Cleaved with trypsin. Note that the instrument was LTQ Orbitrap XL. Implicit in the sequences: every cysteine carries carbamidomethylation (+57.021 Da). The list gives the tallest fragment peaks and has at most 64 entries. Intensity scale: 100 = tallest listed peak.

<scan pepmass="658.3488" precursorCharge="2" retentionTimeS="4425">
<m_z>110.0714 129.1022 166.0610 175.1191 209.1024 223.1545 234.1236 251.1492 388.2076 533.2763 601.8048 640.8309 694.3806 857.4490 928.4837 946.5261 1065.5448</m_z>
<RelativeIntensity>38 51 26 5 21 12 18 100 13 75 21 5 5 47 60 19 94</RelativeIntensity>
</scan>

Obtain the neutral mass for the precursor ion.
1314.683 Da, from (m/z − 1.00728) × 2.

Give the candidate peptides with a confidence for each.
LHHAYLFTGTR
Estimated confidence: 99%
Runners-up: nothing close

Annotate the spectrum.
b2 = 251.1492; y9 = 1065.5448; y9^2+ = 533.2763; y8 = 928.4837; y7 = 857.4490; H immonium = 110.0714; y10^2+ = 601.8048; int(HA) = 209.1024; b3 = 388.2076; a2 = 223.1545; y1 = 175.1191; y6 = 694.3806

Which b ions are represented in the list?
b2 and b3.

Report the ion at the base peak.
You are looking at b2 at m/z 251.1492, which corresponds to the first 2 residues (LH), charge 1+.